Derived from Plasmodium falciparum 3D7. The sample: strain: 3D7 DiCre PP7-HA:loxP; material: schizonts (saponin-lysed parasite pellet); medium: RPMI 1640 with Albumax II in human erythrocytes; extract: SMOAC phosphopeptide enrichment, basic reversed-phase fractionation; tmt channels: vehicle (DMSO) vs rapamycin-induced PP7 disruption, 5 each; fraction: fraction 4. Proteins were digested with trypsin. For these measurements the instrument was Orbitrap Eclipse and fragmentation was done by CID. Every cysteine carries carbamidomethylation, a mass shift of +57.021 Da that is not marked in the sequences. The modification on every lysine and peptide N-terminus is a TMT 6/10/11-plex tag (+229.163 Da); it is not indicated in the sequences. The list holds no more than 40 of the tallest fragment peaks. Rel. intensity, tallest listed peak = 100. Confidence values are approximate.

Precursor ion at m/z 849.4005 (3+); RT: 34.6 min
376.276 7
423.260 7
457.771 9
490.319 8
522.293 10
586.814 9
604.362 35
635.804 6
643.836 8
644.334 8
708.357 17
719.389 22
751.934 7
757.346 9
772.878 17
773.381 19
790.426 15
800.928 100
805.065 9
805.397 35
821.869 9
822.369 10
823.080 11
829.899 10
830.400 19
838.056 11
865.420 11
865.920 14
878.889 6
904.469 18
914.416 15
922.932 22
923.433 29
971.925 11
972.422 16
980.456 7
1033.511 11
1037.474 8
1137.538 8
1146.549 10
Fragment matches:
mz,ion
376.276,y1
490.319,y2
604.362,y3
719.389,y4
790.426,y5
904.469,y6
1033.511,y7
423.260,b3 2+
635.804,b6 2+
757.346,b8 2+
821.869,b9 2+
878.889,b10 2+
971.925,b12 2+
457.771,b4-H3PO4 2+
522.293,b5-H3PO4 2+
586.814,b6-H3PO4 2+
643.836,b7-H3PO4 2+
708.357,b8-H3PO4 2+
772.878,b9-H3PO4 2+
829.899,b10-H3PO4 2+
865.420,b11-H3PO4 2+
922.932,b12-H3PO4 2+
644.334,b7-H3PO4 2+ M+1
773.381,b9-H3PO4 2+ M+1
822.369,b9 2+ M+1
830.400,b10-H3PO4 2+ M+1
865.920,b11-H3PO4 2+ M+1
923.433,b12-H3PO4 2+ M+1
972.422,b12 2+ M+1
Best candidate: KEES[+79.9663]EENEENADNNK
Probability correct: 99%
Modified residues: phosphorylation on S4
Elemental formula: C92[13C]12H168N24[15N]3O44P
Explained intensity: 64%
Bond coverage: 9 of 14
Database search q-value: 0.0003
Source protein: Ubiquitin carboxyl-terminal hydrolase, putative (PF3D7_0726500, Q8IBJ1)
Location: 1395-1409
Species: Plasmodium falciparum
Precursor neutral mass: 2545.180 Da
Residues the ladder does not order: K1-E3, S4-E6, N7-E8